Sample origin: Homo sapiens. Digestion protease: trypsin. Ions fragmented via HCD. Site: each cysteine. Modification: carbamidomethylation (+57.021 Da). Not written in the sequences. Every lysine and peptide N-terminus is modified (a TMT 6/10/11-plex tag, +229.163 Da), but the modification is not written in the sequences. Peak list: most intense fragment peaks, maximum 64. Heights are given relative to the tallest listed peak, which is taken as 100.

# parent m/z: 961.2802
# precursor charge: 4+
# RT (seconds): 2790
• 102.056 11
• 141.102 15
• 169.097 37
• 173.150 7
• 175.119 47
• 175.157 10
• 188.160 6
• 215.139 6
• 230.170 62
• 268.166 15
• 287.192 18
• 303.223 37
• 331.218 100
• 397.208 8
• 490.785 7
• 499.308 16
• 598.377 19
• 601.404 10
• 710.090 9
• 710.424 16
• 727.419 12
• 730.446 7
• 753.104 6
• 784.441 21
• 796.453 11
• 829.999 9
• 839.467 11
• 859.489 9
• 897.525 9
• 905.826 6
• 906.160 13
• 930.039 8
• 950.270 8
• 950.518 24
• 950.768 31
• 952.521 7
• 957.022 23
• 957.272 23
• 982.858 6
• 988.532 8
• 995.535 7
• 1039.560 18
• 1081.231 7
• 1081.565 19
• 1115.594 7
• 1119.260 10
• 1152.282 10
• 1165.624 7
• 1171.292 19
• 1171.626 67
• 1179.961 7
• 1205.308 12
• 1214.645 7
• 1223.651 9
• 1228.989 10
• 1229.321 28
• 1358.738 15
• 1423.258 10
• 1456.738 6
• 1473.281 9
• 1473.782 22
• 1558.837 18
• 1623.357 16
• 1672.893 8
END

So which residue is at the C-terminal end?
R = arginine.

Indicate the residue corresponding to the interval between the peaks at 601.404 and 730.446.
The step is 129.042; glutamate (E) has residue mass 129.043 and matches it.

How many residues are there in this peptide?
Residues: 30.

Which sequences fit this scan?
* TPAVEGLTEAEEEELRAELTKVEEEIVTLR: almost certain, 99%

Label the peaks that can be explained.
331.218 = b1 | 1171.626 = y29 3+ isotope | 230.170 = intact tag | 175.119 = y1 | 303.223 = a1 | 957.022 = precursor-NH3 4+ | 957.272 = precursor-NH3 4+ isotope | 1473.782 = y23 2+ isotope | 784.441 = b6 | 598.377 = b4 | 1171.292 = y29 3+ | 1081.565 = b25 3+ isotope | 499.308 = b3 | 710.424 = y16 3+ isotope | 268.166 = internal PAV | 906.160 = y21 3+ isotope | 727.419 = b5 | 102.056 = imm(E) | 601.404 = y5 | 710.090 = y16 3+ | 859.489 = y7 | 829.999 = y12 2+ | 897.525 = b7 | 1473.281 = y23 2+ | 397.208 = internal PAVE | 930.039 = y14 2+ | 988.532 = y8 | 730.446 = y6 | 1081.231 = b25 3+ | 905.826 = y21 3+ | 753.104 = y17 3+ | 1456.738 = b12

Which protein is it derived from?
Tumor protein D54 (TPD52L2, O43399), residues 35 to 64.

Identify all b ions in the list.
b1, b3, b4, b5, b6, b7, b12 and b25.